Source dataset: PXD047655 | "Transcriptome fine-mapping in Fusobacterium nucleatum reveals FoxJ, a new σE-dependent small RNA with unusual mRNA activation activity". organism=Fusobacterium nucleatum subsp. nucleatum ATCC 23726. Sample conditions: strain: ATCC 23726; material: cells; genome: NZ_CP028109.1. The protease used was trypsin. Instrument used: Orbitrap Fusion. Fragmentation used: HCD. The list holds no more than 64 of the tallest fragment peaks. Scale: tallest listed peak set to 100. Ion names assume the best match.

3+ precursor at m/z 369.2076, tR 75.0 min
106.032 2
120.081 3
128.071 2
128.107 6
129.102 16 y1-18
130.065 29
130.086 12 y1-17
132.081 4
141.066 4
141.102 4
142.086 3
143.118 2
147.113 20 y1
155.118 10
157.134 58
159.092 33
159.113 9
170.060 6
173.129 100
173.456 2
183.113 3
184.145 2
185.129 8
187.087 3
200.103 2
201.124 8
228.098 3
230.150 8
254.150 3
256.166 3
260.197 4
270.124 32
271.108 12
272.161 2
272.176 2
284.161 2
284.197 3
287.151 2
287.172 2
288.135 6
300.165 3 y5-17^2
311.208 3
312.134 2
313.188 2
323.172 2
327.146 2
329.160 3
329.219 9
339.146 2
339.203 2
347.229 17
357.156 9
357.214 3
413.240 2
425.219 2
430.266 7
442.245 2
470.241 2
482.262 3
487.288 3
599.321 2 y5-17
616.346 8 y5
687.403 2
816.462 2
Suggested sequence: GGYVLTRDPK (possible)
Measured neutral mass: 1104.601 Da